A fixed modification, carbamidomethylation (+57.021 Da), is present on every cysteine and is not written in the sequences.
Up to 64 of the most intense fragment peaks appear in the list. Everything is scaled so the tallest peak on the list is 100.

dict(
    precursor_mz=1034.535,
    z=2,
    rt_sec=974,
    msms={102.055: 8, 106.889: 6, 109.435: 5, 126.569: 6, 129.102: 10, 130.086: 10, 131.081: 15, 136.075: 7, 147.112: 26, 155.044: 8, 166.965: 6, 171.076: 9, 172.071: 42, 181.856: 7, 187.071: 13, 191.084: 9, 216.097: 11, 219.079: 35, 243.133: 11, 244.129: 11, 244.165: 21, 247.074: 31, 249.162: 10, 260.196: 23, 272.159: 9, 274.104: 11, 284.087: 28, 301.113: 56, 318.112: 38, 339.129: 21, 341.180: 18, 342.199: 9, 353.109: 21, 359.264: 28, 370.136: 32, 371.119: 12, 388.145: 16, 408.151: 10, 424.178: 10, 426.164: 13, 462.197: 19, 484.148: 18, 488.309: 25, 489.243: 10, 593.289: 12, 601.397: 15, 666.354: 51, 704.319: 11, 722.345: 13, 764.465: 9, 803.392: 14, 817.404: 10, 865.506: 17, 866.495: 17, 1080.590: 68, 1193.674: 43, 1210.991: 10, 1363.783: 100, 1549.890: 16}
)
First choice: NGESMSVGLLSQTYLEVIK (confident, 99%)
Mods: none
Chemical formula: C90H150N22O31S
Theoretical neutral mass: 2067.0558 Da
Share of listed intensity explained: 61%
Cleavages seen: 13 of 18
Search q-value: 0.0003
Ion assignments: {"E immonium": 102.055, "y1-H2O": 129.102, "y1-NH3": 130.086, "Y immonium": 136.075, "y1": 147.112, "b2-NH3": 155.044, "b2": 172.071, "internal GE": 187.071, "internal SM-CO": 191.084, "internal SQ": 216.097, "internal SM": 219.079, "internal LE": 243.133, "internal SVG": 244.129, "y2": 260.196, "internal GES": 274.104, "b3-NH3": 284.087, "b3": 301.113, "internal LEV": 342.199, "y3": 359.264, "b4-H2O": 370.136, "b4-NH3": 371.119, "b4": 388.145, "y4": 488.309, "y5": 601.397, "y7": 865.506, "y9": 1080.590, "y10": 1193.674, "y12": 1363.783, "y14": 1549.890}

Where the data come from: Digested with trypsin. Instrument = Orbitrap Fusion Lumos.